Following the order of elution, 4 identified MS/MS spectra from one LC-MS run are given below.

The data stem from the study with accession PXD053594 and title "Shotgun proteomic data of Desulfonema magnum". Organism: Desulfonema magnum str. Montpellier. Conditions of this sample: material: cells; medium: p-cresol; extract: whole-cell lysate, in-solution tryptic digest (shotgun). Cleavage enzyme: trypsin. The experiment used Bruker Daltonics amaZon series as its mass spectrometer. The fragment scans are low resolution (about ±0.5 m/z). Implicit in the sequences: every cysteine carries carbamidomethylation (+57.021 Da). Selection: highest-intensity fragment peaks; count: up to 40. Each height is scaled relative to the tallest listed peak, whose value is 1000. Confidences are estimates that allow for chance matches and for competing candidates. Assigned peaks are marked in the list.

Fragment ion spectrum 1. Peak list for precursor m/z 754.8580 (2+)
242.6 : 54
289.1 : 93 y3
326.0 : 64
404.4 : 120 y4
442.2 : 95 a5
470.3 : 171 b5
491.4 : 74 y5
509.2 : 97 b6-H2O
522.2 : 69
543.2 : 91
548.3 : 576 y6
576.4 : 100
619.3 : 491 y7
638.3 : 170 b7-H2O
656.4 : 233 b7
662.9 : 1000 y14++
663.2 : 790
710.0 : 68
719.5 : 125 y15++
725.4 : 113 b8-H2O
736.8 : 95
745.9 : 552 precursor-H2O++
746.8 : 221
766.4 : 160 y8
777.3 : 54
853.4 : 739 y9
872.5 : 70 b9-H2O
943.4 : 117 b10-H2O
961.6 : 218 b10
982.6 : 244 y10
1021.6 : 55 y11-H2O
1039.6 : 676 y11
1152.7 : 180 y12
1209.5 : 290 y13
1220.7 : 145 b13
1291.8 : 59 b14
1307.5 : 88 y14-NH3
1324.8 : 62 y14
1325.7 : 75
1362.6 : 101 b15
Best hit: ALN[Deamidated]GLGESFAGSDAAK, confident, 98%

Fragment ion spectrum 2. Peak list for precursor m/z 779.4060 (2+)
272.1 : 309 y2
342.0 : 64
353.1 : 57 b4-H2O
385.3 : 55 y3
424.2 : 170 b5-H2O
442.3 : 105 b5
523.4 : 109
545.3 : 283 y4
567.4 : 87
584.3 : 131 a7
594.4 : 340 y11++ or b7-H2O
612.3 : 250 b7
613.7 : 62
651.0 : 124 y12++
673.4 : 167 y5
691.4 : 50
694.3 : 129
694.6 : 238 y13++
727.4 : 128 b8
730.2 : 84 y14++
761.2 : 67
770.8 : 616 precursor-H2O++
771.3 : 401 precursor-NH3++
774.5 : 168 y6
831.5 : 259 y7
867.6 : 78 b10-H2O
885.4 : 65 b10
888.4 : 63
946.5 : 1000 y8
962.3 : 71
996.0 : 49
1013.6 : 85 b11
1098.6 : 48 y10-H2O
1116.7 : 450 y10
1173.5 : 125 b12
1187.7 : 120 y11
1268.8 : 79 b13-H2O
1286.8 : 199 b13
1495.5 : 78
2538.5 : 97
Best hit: VASLAGLN[Deamidated]GTQCLPR, confident, 99%
Protein match: E-phenylitaconyl-CoA hydratase (bhsH, A0A975BXA7)

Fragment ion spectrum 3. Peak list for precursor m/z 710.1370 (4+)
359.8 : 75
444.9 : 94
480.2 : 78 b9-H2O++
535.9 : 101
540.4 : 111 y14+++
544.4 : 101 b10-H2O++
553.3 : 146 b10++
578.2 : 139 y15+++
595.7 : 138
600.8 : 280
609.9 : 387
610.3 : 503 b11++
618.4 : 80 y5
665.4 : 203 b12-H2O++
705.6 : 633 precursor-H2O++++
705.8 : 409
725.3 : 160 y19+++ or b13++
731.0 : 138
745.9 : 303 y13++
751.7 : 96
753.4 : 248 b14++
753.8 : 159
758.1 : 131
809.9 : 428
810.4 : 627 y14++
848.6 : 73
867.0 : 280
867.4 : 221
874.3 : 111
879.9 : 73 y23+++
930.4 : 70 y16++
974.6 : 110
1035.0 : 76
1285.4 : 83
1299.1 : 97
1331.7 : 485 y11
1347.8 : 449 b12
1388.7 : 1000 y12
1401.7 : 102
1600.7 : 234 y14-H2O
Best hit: AKHETPLLSQLETGPWPSFVSDIKR picked at isotope +1, probable, 90%
Protein match: Sulfite reductase, dissimilatory-type, subunit alpha (dsrA, A0A975GRQ8)

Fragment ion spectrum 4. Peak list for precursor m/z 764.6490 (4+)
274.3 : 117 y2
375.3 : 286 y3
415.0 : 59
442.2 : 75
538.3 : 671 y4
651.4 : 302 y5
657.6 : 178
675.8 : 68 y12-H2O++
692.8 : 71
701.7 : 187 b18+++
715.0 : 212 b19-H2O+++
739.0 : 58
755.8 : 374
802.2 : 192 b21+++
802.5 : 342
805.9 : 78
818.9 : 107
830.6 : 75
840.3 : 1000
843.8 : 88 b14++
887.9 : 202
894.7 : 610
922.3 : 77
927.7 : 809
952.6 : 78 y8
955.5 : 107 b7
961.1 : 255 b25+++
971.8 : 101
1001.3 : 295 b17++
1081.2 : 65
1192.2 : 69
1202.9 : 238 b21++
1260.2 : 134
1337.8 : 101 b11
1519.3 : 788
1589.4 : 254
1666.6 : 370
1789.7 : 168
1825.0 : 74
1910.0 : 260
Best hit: WLYHEILEPGVLVHVSETGDELYTVR picked at isotope +1, confident, 99%
Protein match: Sulfite reductase, dissimilatory-type, subunit beta (dsrB, A0A975GSN7)